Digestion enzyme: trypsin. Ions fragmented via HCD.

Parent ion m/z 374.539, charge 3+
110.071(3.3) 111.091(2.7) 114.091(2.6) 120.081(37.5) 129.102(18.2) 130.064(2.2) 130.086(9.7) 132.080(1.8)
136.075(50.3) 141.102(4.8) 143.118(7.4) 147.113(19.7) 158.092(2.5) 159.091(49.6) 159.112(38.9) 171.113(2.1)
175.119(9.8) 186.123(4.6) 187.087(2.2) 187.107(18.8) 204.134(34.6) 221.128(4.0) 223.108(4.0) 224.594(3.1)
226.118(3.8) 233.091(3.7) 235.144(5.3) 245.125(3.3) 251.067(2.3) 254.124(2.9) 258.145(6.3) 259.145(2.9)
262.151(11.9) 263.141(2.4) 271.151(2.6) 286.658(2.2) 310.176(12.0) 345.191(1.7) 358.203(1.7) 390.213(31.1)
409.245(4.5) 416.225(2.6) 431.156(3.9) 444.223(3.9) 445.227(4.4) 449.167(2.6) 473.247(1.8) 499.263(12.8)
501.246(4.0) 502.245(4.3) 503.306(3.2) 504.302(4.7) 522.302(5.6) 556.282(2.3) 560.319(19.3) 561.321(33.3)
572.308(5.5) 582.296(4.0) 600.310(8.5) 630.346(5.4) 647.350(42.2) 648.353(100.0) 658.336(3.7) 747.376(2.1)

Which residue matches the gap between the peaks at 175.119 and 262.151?
Here the gap is 87.032, a match for serine (S) with its residue mass of 87.032.

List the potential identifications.
NRLDTFLSR
Estimated probability: 99%

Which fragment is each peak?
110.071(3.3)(unknown) 111.091(2.7)(unknown) 114.091(2.6)(unknown) 120.081(37.5)(Imm-F) 129.102(18.2)(unknown) 130.064(2.2)(unknown) 130.086(9.7)(unknown) 132.080(1.8)(unknown)
136.075(50.3)(unknown) 141.102(4.8)(unknown) 143.118(7.4)(unknown) 147.113(19.7)(unknown) 158.092(2.5)(y1-NH3) 159.091(49.6)(unknown) 159.112(38.9)(unknown) 171.113(2.1)(unknown)
175.119(9.8)(y1) 186.123(4.6)(unknown) 187.087(2.2)(unknown) 187.107(18.8)(unknown) 204.134(34.6)(unknown) 221.128(4.0)(unknown) 223.108(4.0)(unknown) 224.594(3.1)(unknown)
226.118(3.8)(unknown) 233.091(3.7)(unknown) 235.144(5.3)(unknown) 245.125(3.3)(y2-NH3) 251.067(2.3)(unknown) 254.124(2.9)(b2-NH3) 258.145(6.3)(unknown) 259.145(2.9)(unknown)
262.151(11.9)(y2) 263.141(2.4)(unknown) 271.151(2.6)(b2) 286.658(2.2)(unknown) 310.176(12.0)(unknown) 345.191(1.7)(unknown) 358.203(1.7)(unknown) 390.213(31.1)(unknown)
409.245(4.5)(unknown) 416.225(2.6)(unknown) 431.156(3.9)(unknown) 444.223(3.9)(unknown) 445.227(4.4)(unknown) 449.167(2.6)(unknown) 473.247(1.8)(unknown) 499.263(12.8)(b4)
501.246(4.0)(unknown) 502.245(4.3)(unknown) 503.306(3.2)(unknown) 504.302(4.7)(unknown) 522.302(5.6)(y4) 556.282(2.3)(unknown) 560.319(19.3)(unknown) 561.321(33.3)(unknown)
572.308(5.5)(unknown) 582.296(4.0)(b5-H2O) 600.310(8.5)(b5) 630.346(5.4)(unknown) 647.350(42.2)(unknown) 648.353(100.0)(unknown) 658.336(3.7)(unknown) 747.376(2.1)(b6)